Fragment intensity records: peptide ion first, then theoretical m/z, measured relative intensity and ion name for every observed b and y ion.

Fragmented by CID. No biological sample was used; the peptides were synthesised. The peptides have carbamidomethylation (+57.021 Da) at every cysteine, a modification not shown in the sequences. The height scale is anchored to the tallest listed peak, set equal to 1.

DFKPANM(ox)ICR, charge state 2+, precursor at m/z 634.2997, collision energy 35
391.198,0.02 "b(3)+"
439.205,0.07 "y(7)++"
448.234,0.01 "y(3)+"
503.252,0.22 "y(8)++"
559.287,0.02 "b(5)+"
576.786,0.61 "y(9)++"
595.269,0.01 "y(4)+"
709.312,0.03 "y(5)+"
780.349,0.02 "y(6)+"
877.402,1.00 "y(7)+"
1005.497,0.01 "y(8)+"

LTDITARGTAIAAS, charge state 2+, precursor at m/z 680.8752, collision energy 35
248.124,0.07 "y(3)+"
330.166,0.04 "b(3)+"
361.208,0.08 "y(4)+"
414.732,0.04 "b(8)++"
432.245,0.05 "y(5)+"
443.250,0.03 "b(4)+"
500.775,0.09 "b(10)++"
533.293,0.03 "y(6)+"
544.298,0.04 "b(5)+"
557.317,0.32 "b(11)++"
573.809,0.02 "y(12)++"
590.314,0.04 "y(7)+"
592.835,0.59 "b(12)++"
615.335,0.06 "b(6)+"
624.333,0.01 "y(13)++"
628.354,1.00 "b(13)++"
746.416,0.06 "y(8)+"
771.436,0.14 "b(7)+"
817.453,0.07 "y(9)+"
828.457,0.03 "b(8)+"
918.500,0.13 "y(10)+"
929.505,0.19 "b(9)+"
1000.542,0.37 "b(10)+"
1031.584,0.02 "y(11)+"
1113.626,0.82 "b(11)+"
1146.611,0.04 "y(12)+"
1184.663,0.17 "b(12)+"

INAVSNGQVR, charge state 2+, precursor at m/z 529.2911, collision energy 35
175.119,0.04 "y(1)+"
228.134,0.26 "b(2)+"
274.187,0.06 "y(2)+"
299.171,0.35 "b(3)+"
380.209,0.03 "y(7)++"
398.240,0.26 "b(4)+"
402.246,0.03 "y(3)+"
415.728,0.05 "y(8)++"
459.267,0.12 "y(4)+"
472.749,0.09 "y(9)++"
485.272,0.05 "b(5)+"
573.310,0.15 "y(5)+"
599.315,0.03 "b(6)+"
660.342,1.00 "y(6)+"
759.411,0.33 "y(7)+"
784.395,0.02 "b(8)+"
830.448,0.45 "y(8)+"
883.463,0.03 "b(9)+"
944.491,0.03 "y(9)+"

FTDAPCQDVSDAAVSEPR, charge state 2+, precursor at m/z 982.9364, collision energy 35
364.150,0.04 "b(3)+"
401.214,0.06 "y(3)+"
435.187,0.06 "b(4)+"
488.246,0.31 "y(4)+"
587.315,0.25 "y(5)+"
658.352,0.13 "y(6)+"
692.271,0.02 "b(6)+"
729.389,0.17 "y(7)+"
765.846,1.00 "y(14)++"
801.365,0.27 "y(15)++"
820.329,0.04 "b(7)+"
844.416,0.10 "y(8)+"
858.878,0.03 "y(16)++"
931.448,0.29 "y(9)+"
935.356,0.04 "b(8)+"
1030.516,0.10 "y(10)+"
1034.425,0.10 "b(9)+"
1121.457,0.02 "b(10)+"
1145.543,0.12 "y(11)+"
1236.484,0.06 "b(11)+"
1273.602,0.05 "y(12)+"
1307.521,0.05 "b(12)+"
1378.558,0.11 "b(13)+"
1433.633,0.03 "y(13)+"
1477.626,0.16 "b(14)+"
1530.685,0.24 "y(14)+"
1564.658,0.03 "b(15)+"
1693.701,0.05 "b(16)+"

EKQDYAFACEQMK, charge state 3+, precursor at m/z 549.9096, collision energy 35
251.119,0.02 "b(4)++"
258.145,0.02 "b(2)+"
278.153,0.09 "y(2)+"
332.650,0.03 "b(5)++"
348.146,0.19 "y(5)++"
368.169,0.16 "b(6)++"
383.665,0.29 "y(6)++"
386.203,0.05 "b(3)+"
406.212,0.10 "y(3)+"
441.703,0.37 "b(7)++"
457.199,0.93 "y(7)++"
477.222,0.37 "b(8)++"
492.717,0.10 "y(8)++"
501.230,0.18 "b(4)+"
535.254,0.36 "y(4)+"
557.237,0.03 "b(9)++"
574.249,0.06 "y(9)++"
621.758,0.06 "b(10)++"
631.763,0.02 "y(10)++"
664.294,0.06 "b(5)+"
685.788,0.13 "b(11)++"
695.285,1.00 "y(5)+"
735.331,0.30 "b(6)+"
751.308,0.35 "b(12)++"
759.839,0.07 "y(12)++"
766.322,0.73 "y(6)+"
882.399,0.16 "b(7)+"
913.391,0.30 "y(7)+"
953.436,0.06 "b(8)+"
984.428,0.03 "y(8)+"

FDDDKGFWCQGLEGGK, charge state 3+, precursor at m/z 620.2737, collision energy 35
261.156,0.04 "y(3)+"
263.103,0.10 "b(2)+"
344.685,0.01 "y(7)++"
378.130,0.02 "b(3)+"
390.198,0.03 "y(4)+"
424.700,0.05 "y(8)++"
493.157,0.03 "b(4)+"
503.282,0.04 "y(5)+"
506.214,0.08 "b(8)++"
517.740,0.08 "y(9)++"
560.304,0.23 "y(6)+"
586.229,0.11 "b(9)++"
591.274,0.03 "y(10)++"
650.259,0.06 "b(10)++"
678.273,0.01 "b(6)+"
678.769,0.04 "b(11)++"
683.832,0.04 "y(12)++"
688.362,0.15 "y(7)+"
735.311,0.02 "b(12)++"
741.346,0.12 "y(13)++"
798.859,1.00 "y(14)++"
799.833,0.28 "b(13)++"
825.341,0.08 "b(7)+"
828.343,0.01 "b(14)++"
848.393,0.17 "y(8)+"
856.373,0.44 "y(15)++"
1011.421,0.06 "b(8)+"
1034.472,0.02 "y(9)+"
1171.451,0.02 "b(9)+"

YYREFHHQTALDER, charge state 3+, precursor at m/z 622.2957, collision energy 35
266.640,0.01 "y(4)++"
304.162,0.39 "y(2)+"
485.241,0.07 "y(8)++"
517.236,0.09 "b(7)++"
532.273,0.01 "y(4)+"
581.265,0.08 "b(8)++"
603.310,0.03 "y(5)+"
612.278,0.04 "b(4)+"
631.789,0.01 "b(9)++"
667.307,0.05 "b(10)++"
704.357,0.11 "y(6)+"
723.849,0.03 "b(11)++"
759.346,0.02 "b(5)+"
781.363,1.00 "b(12)++"
832.416,0.07 "y(7)+"
845.884,0.04 "b(13)++"
896.405,0.16 "b(6)+"
969.475,0.01 "y(8)+"
1033.464,0.03 "b(7)+"

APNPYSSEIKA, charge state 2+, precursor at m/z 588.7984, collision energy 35
169.097,0.01 "b(2)+"
218.150,0.14 "y(2)+"
283.140,0.09 "b(3)+"
331.234,0.25 "y(3)+"
399.206,0.04 "y(7)++"
447.732,0.17 "y(8)++"
460.277,0.04 "y(4)+"
504.753,0.42 "y(9)++"
543.256,0.09 "b(5)+"
544.275,0.06 "b(10)++"
547.309,0.09 "y(5)+"
553.280,0.83 "y(10)++"
630.288,0.03 "b(6)+"
634.341,0.16 "y(6)+"
797.404,0.11 "y(7)+"
846.363,0.27 "b(8)+"
894.457,1.00 "y(8)+"
959.447,0.38 "b(9)+"
1008.500,0.30 "y(9)+"

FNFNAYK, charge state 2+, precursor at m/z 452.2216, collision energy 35
147.113,0.06 "y(1)+"
262.119,0.43 "b(2)+"
310.176,0.12 "y(2)+"
378.687,0.01 "y(6)++"
381.213,0.09 "y(3)+"
409.187,0.05 "b(3)+"
495.256,0.16 "y(4)+"
523.230,0.01 "b(4)+"
594.267,0.04 "b(5)+"
642.325,1.00 "y(5)+"
756.367,0.19 "y(6)+"
757.330,0.12 "b(6)+"